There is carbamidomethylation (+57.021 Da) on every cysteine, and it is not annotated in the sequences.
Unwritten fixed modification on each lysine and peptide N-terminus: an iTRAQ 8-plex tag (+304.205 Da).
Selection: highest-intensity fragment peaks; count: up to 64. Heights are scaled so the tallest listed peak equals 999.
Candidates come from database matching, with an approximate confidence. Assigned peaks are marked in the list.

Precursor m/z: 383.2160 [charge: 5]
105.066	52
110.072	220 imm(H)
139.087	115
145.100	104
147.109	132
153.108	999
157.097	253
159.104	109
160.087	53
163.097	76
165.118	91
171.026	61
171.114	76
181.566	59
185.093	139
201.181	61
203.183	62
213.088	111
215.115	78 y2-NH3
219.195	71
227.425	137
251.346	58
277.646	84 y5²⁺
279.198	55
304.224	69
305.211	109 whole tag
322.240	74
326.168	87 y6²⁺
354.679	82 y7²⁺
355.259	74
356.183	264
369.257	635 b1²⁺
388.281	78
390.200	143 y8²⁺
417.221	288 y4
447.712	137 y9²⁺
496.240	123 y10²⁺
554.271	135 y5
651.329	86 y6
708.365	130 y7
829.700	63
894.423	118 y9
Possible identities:
* KPSPDAGPHGQGR (99%)
Modifications: only the fixed ones | Molecular formula: C68[13C]14H134N26[15N]2O24 | Intensity explained: 41% | Backbone bonds with an ion: 8 of 12 | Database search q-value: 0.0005 | From protein: Reticulocalbin-3 (RCN3, A0A452E684) | Protein positions: 21-33 | Species: Capra hircus | Neutral mass: 1911.044 Da | Cleavage: one end was not made by the enzyme | Order not fixed by the main ion series: P2-S3, G10-R13

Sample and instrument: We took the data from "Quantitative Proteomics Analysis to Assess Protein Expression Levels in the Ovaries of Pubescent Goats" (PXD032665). The sample was taken from Capra hircus. Recorded for this sample: strain: Anhui white goat; material: ovary; itraq mix: prepubertal and pubertal ovaries. The protein sample was treated with trypsin for digestion. The mass spectrometer used for acquisition was Q Exactive HF.